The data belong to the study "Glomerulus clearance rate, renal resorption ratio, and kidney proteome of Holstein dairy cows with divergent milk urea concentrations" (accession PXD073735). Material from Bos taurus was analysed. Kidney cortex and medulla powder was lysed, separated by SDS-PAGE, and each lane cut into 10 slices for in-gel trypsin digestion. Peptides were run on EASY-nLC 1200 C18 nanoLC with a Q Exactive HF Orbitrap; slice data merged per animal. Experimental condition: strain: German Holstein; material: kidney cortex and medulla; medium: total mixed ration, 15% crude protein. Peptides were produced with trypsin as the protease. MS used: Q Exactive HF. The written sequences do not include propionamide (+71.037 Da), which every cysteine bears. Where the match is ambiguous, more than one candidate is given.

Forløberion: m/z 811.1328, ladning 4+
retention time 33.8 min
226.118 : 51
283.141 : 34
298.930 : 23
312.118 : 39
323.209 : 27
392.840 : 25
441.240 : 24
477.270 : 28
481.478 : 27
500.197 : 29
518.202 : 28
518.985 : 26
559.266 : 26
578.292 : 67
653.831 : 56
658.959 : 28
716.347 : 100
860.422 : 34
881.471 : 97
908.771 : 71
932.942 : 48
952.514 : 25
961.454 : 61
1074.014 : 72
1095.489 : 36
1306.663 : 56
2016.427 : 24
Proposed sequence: EEASTPPPSQAPQGPSSASEPQEAPPKPAEDK, 0.90
Modified residues: none
Chemical formula: C137H213N37O54
Mass error: -1.2 ppm
Share of listed intensity explained: 79%
Bond coverage: 8 of 31
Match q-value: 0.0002
Source protein: Putative lipid scramblase CLPTM1 (CLPTM1, Q2NL17)
Taxon: Bos taurus
Measured neutral mass: 3240.502 Da
Order not shown by the fragments: E1-T5, P6-A11, P12-Q13, P15-E20, P21-E23, P25-K27, P28-K32
Fragment ions: 226.118 internal PQ, 283.141 internal PQG, 312.118 b3-18, 441.240 y8(2+), 500.197 b5-18, 518.202 b5, 559.266 y5, 578.292 internal PPPSQA, 653.831 y12(2+), 716.347 y21(3+), 881.471 y8, 908.771 y27(3+), 932.942 y18(2+), 952.514 y9, 961.454 y19(2+), 1074.014 y21(2+), 1095.489 b11, 1306.663 y12